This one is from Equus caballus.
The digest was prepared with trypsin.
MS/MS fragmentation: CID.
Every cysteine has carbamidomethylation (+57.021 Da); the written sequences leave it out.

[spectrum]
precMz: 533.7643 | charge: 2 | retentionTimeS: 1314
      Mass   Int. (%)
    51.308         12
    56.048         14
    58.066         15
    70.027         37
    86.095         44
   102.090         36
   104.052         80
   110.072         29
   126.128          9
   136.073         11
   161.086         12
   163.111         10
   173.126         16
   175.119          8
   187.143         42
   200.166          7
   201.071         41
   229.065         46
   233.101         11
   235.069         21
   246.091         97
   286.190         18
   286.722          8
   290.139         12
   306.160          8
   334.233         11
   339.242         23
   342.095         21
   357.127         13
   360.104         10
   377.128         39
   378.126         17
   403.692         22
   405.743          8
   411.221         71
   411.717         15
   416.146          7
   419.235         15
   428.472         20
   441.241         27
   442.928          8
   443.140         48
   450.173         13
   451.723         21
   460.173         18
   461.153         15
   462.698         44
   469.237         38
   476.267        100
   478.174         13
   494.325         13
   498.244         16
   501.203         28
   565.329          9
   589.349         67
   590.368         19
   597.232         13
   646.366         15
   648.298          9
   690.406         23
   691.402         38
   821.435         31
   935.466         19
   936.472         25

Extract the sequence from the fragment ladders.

Precursor m/z = 533.7643, charge = 2+, neutral mass = 1065.514 Da.

Reading from the C-terminal end, the y series starts at water plus a proton (19.018):
y1 175.119: +156.101 = R
y2 306.160: +131.041 = M
y4 476.267: +170.107 = a gap that fits A + V, or G + L/I (order open)
y5 589.349: +113.082 = L/I
y6 690.406: +101.057 = T
y7 821.435: +131.029 = M
y8 935.466: +114.031 = N
Subtracting the last y ion from MH+: 131.06 = M

Starting from a proton (1.007), the b series reads from the N-terminus:
b2 246.091: +245.084 = a gap that fits M + N (order open)
b3 377.128: +131.037 = M
b4 478.174: +101.046 = T

Partial sequence: MNMTL{170.107}MR. I and L are not distinguished.

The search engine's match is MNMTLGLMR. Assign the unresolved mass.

Gap 170.107 -> GL (170.106)
The whole peptide comes to 1065.513 Da, against 1065.514 measured.

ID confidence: 0.99
Peaks accounted for: 476.267 = y4 | 246.091 = b2 | 104.052 = imm(M) | 411.221 = y7 2+ | 589.349 = y5 | 229.065 = b2-NH3 | 86.095 = imm(L/I) | 377.128 = b3 | 821.435 = y7 | 690.406 = y6 | 935.466 = y8 | 460.173 = b4-H2O | 461.153 = b4-NH3 | 478.174 = b4 | 360.104 = b3-NH3 | 175.119 = y1 | 306.160 = y2